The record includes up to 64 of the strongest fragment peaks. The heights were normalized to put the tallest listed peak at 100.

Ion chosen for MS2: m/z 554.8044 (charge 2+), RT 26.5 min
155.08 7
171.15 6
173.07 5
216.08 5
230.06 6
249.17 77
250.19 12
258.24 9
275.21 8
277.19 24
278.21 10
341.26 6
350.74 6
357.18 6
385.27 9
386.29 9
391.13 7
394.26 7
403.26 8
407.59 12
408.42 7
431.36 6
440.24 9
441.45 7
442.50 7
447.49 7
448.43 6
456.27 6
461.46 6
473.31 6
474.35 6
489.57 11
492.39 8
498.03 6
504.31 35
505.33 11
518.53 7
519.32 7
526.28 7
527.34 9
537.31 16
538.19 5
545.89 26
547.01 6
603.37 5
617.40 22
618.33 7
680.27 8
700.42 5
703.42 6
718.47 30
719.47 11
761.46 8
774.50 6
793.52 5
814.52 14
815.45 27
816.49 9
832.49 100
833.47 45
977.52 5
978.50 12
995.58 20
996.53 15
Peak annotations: 249.17: a2; 258.24: y2-NH3; 275.21: y2; 277.19: b2; 385.27: y3-H2O; 391.13: b3; 403.26: y3; 474.35: b4-H2O; 492.39: b4; 504.31: y4; 505.33: y4 isotope; 545.89: precursor-H2O++; 617.40: y5; 618.33: y5 isotope; 700.42: y6-H2O; 718.47: y6; 719.47: y6 isotope; 814.52: y7-H2O; 815.45: y7-NH3; 832.49: y7; 833.47: y7 isotope; 977.52: y8-H2O; 978.50: y8-NH3; 995.58: y8; 996.53: y8 isotope
Assignment: LYNTLTQQK, very strong
Modifications: none
Calculated mass: 1107.5924 Da
Explained intensity: 65%
Backbone bonds with an ion: 7 of 8
Precursor neutral mass: 1107.594 Da
Order not shown by the fragments: Q8-K9

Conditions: Proteins were proteolysed with trypsin. Fragmentation was carried out by HCD, with Orbitrap Fusion Lumos as the instrument. The fragment scans are low resolution (about ±0.5 m/z).